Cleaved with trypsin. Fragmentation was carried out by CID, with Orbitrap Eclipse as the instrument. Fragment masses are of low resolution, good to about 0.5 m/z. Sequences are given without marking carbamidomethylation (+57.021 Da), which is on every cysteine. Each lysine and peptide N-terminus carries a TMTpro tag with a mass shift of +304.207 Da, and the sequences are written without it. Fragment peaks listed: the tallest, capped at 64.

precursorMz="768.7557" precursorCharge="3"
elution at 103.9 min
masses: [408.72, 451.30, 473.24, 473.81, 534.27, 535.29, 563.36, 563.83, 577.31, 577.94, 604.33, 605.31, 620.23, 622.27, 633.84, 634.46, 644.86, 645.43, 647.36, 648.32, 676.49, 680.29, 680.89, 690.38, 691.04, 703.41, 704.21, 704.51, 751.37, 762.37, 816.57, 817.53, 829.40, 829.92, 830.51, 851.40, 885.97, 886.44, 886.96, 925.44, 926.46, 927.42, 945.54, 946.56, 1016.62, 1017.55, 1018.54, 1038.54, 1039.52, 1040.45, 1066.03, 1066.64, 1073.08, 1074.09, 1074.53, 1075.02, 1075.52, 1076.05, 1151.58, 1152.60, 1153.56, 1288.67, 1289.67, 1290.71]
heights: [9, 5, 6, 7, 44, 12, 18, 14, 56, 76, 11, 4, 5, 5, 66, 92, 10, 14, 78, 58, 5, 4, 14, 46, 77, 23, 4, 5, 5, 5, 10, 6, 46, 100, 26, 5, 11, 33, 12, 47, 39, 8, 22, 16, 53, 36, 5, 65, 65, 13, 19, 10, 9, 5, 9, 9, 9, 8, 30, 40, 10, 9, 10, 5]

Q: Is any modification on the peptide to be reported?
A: None to report.

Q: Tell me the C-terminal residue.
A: R (arginine).

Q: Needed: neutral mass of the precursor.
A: Result 2303.245 Da; calc: (m/z − 1.00728) × 3.

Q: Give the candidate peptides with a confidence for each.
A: GLEVIEAHLLYDIPFDR
Confidence: 0.99

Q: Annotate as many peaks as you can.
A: 829.92 -> b12++; 647.36 -> y5+; 633.84 -> b9++; 1038.54 -> y8+; 577.31 -> b8++; 1016.62 -> b7+; 925.44 -> y7+; 690.38 -> b10++; 534.27 -> y4+; 1017.55 -> b7+ iso1; 886.44 -> b13++; 1151.58 -> y9+; 703.41 -> b4+; 945.54 -> b6+; 1066.03 -> b16++; 946.56 -> b6+ iso1; 535.29 -> y4+ iso1; 604.33 -> b3+; 816.57 -> b5+; 644.86 -> y10++; 1288.67 -> y10+; 408.72 -> b5++; 473.24 -> b6++; 817.53 -> b5+ iso1; 762.37 -> y6+; 680.29 -> y11++; 605.31 -> b3+ iso1

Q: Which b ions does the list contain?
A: b3, b4, b5, b6, b7, b8, b9, b10, b12, b13 and b16.

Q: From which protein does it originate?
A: 1-deoxy-D-xylulose 5-phosphate reductoisomerase (dxr, A0A291QH61), residues 270 to 286.